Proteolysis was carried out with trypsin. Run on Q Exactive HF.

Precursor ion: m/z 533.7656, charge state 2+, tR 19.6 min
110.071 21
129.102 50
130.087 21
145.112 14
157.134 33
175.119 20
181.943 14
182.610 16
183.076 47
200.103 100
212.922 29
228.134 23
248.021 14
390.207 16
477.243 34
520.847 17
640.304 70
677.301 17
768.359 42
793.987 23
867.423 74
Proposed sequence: AQVQYSGTGR [almost certain, 99%]
Modifications: none | Elemental formula: C44H71N15O16 | Calculated mass: 1065.5203 Da | Matched intensity: 61% | Bonds covered: 6 of 9 | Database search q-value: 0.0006 | Protein: Small ribosomal subunit protein uS9 (rpsI, Q82Z47) | Order not shown by the fragments: A1-Q2, G7-G9
Ions assigned: 175.119 -> y1, 390.207 -> y4, 477.243 -> y5, 640.304 -> y6, 768.359 -> y7, 867.423 -> y8, 200.103 -> b2, 183.076 -> b2-NH3, 228.134 -> internal QV